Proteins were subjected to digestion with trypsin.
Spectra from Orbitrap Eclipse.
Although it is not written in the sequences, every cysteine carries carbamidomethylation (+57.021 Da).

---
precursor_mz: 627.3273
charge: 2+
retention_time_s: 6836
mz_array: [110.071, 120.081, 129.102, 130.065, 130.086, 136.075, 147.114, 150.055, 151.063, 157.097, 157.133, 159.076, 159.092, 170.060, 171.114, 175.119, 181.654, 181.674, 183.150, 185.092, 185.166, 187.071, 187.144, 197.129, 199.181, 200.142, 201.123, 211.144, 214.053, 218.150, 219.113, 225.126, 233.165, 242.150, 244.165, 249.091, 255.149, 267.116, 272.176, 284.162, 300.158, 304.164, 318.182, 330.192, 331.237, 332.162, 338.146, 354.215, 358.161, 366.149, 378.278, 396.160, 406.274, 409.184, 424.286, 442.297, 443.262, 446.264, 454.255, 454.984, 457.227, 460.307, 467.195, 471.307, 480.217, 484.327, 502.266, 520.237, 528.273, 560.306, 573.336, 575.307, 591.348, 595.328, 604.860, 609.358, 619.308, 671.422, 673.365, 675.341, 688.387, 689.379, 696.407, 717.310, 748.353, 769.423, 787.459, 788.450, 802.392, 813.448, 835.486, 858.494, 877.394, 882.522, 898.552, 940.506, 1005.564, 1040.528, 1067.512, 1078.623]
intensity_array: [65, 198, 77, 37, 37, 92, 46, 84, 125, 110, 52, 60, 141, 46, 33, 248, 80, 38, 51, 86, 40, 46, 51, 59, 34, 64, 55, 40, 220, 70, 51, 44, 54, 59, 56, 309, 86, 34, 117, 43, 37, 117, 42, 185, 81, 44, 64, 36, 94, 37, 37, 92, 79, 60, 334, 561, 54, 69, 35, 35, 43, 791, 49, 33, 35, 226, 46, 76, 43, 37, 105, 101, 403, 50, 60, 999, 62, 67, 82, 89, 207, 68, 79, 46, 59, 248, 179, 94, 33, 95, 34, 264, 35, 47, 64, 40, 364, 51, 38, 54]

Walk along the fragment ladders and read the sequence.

With a charge of 2+, the precursor at m/z 627.3273 amounts to 1252.640 Da as a neutral molecule.

With water plus a proton (19.018) as the starting point, the y ladder from the C-terminus reads:
y1 147.114: +128.096 = K
y2 218.150: +71.036 = A
y3 331.237: +113.087 = L/I
y4 446.264: +115.027 = D
y5 575.307: +129.043 = E
y6 688.387: +113.080 = L/I
y7 787.459: +99.072 = V
y8 858.494: +71.035 = A
y9 1005.564: +147.070 = F
From the end of the y ladder to the whole peptide (MH+): 248.08 = a gap that fits M(+15.99) + T (order open)

The b series is read from the N-terminus and starts from a proton (1.007):
b2 249.091: +248.084 = a gap that fits M(+15.99) + T (order open)
b3 396.160: +147.069 = F
b4 467.195: +71.035 = A

From these steps alone: {248.084}FAVLEDLAK. Any L could be I.

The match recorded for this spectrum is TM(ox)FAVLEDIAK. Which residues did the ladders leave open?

The gap of 248.084 is TM(ox), calculated 248.083.
The peptide's calculated mass is 1252.637 Da.

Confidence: confident
Fragment ions: 120.081 (imm. F), 129.102 (y1-18), 130.086 (y1-17), 147.114 (y1), 185.092 (b2-64), 200.142 (y2-18), 201.123 (y2-17), 218.150 (y2), 249.091 (b2), 331.237 (y3), 332.162 (b3-64), 396.160 (b3), 446.264 (y4), 467.195 (b4), 502.266 (b5-64), 575.307 (y5), 595.328 (p-64^2), 688.387 (y6), 787.459 (y7), 858.494 (y8), 1005.564 (y9)